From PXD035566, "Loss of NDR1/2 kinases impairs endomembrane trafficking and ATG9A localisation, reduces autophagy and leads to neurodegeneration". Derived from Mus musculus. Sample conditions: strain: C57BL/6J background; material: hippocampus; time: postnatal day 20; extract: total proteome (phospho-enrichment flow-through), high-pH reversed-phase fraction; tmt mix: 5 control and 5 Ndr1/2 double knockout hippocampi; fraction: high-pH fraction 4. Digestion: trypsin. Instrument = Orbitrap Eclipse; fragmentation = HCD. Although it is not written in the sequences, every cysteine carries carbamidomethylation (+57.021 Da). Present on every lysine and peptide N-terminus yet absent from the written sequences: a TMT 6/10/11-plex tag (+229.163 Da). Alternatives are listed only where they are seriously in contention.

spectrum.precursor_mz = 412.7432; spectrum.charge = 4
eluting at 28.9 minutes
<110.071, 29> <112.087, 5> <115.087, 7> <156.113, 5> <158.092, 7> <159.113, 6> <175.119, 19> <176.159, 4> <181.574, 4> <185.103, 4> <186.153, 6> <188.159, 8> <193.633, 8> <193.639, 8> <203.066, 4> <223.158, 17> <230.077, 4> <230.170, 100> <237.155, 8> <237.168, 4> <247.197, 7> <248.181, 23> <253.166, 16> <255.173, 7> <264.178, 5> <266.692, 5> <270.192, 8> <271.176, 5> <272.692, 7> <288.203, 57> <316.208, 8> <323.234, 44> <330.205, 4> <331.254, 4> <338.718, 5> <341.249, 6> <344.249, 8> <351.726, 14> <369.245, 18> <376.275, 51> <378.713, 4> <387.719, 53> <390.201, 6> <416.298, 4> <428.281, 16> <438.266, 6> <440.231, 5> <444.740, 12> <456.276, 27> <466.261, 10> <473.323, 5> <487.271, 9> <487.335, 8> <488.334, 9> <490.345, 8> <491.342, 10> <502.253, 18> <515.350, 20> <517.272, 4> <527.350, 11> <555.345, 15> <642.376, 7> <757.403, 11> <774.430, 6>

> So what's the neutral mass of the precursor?
1646.944 Da, where the mass equals 4 times (m/z − 1.00728).

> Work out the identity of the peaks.
376.275 (y1 +K), 266.692 (y2 2+ +R), 323.234 (y3 2+ +I), 193.639 (b1 2+ +R), 237.155 (b2 2+ +S), 330.205 (b4 2+ +VS), 774.430 (b5 +D), 387.719 (b5 2+), 444.740 (b6 2+ +N), 502.253 (b7 2+ +D), 515.350 (y2-NH3), 456.276 (b2-NH3), 555.345 (b3-NH3), 642.376 (b4-NH3), 757.403 (b5-NH3), 378.713 (b5-H2O 2+), 112.087 (Imm-R-NH3), 230.170 (whole tag)

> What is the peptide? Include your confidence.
{"RSVSDNDIRK": "99%"}

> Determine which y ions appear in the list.
y1, y2 and y3.

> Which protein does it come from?
Transitional endoplasmic reticulum ATPase (Vcp, Q01853), residues 745 to 754.

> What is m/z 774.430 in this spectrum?
Identity of m/z 774.430: b5 - the first 5 residues (RSVSD), charge 1+.